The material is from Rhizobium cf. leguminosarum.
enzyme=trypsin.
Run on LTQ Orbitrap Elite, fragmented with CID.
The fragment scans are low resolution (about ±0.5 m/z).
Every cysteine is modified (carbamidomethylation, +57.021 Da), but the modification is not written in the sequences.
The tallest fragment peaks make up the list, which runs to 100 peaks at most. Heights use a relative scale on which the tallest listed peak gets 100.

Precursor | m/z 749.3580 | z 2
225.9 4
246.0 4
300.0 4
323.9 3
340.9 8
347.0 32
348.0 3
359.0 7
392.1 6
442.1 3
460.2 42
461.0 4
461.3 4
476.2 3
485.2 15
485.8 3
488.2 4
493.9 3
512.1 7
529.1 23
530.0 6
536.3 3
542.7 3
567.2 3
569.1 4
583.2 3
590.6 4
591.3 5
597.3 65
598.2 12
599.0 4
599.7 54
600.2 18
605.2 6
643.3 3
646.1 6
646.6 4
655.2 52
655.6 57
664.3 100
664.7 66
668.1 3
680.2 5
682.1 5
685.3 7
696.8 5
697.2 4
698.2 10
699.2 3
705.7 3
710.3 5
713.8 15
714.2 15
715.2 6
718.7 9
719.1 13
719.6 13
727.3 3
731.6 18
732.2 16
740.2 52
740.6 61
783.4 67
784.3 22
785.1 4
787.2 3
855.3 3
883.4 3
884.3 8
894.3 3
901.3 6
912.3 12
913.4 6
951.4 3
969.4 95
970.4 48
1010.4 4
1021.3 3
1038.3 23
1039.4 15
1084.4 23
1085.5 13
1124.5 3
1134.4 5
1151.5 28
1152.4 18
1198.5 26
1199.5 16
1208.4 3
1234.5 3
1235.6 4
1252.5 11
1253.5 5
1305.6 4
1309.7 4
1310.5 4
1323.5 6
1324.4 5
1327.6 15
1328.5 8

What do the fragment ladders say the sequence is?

Precursor m/z 749.3580, charge 2+, neutral mass 1496.701 Da.

y series, C-terminal residue first, counted from water plus a proton (19.018):
y2 246.0: +227.0 = tentatively A + R, or K/Q + V, or L/I + N, order unknown
y3 347.0: +101.0 = T
y4 460.2: +113.2 = L/I
y5 597.3: +137.1 = H
y6 783.4: +186.1 = W
y7 912.3: +128.9 = E
y8 969.4: +57.1 = G
y9 1084.4: +115.0 = D
y10 1198.5: +114.1 = N
y11 1327.6: +129.1 = E
From the last y ion up to MH+: 170.1 = tentatively A + V, or G + L/I, order unknown

b ladder from the N-terminus, baseline proton = 1.007:
b 529.1: +528.1 = an unassigned stretch
b 715.2: +186.1 = tentatively W, or A + D, or E + G, or S + V, order unknown
b 901.3: +186.1 = W
b 1038.3: +137.0 = H
b 1151.5: +113.2 = L/I
b 1252.5: +101.0 = T
b 1323.5: +71.0 = A
From the end of the b ladder to the whole peptide (MH+, less water): 156.2 = R

What the steps support is <170.1>ENDGEWHLTAR; they leave the rest open. Any L could be I.

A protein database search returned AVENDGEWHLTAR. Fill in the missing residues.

Gap 170.1 -> AV (170.106)
Whole peptide: calculated 1496.701 Da, measured 1496.701.

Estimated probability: 99%
Peaks accounted for: 246.0 = y2, 347.0 = y3, 460.2 = y4, 461.0 = y4 13C, 485.2 = y8++, 512.1 = b5-NH3, 529.1 = b5, 530.0 = b5 13C, 542.7 = y9++, 569.1 = b6-NH3, 597.3 = y5, 598.2 = y5 13C, 599.7 = y10++, 664.3 = y11++, 697.2 = b7-H2O, 698.2 = b7-NH3, 699.2 = b7-NH3 13C, 713.8 = y12++, 715.2 = b7, 740.6 = precursor-H2O++, 783.4 = y6, 784.3 = y6 13C, 884.3 = b8-NH3, 894.3 = y7-H2O, 901.3 = b8, 912.3 = y7, 913.4 = y7 13C, 951.4 = y8-H2O, 969.4 = y8, 970.4 = y8 13C, 1010.4 = a9, 1021.3 = b9-NH3, 1038.3 = b9, 1039.4 = b9 13C, 1084.4 = y9, 1085.5 = y9 13C, 1134.4 = b10-NH3, 1151.5 = b10, 1152.4 = b10 13C, 1198.5 = y10, 1199.5 = y10 13C, 1234.5 = b11-H2O, 1252.5 = b11, 1253.5 = b11 13C, 1305.6 = b12-H2O, 1310.5 = y11-NH3, 1323.5 = b12, 1324.4 = b12 13C, 1327.6 = y11, 1328.5 = y11 13C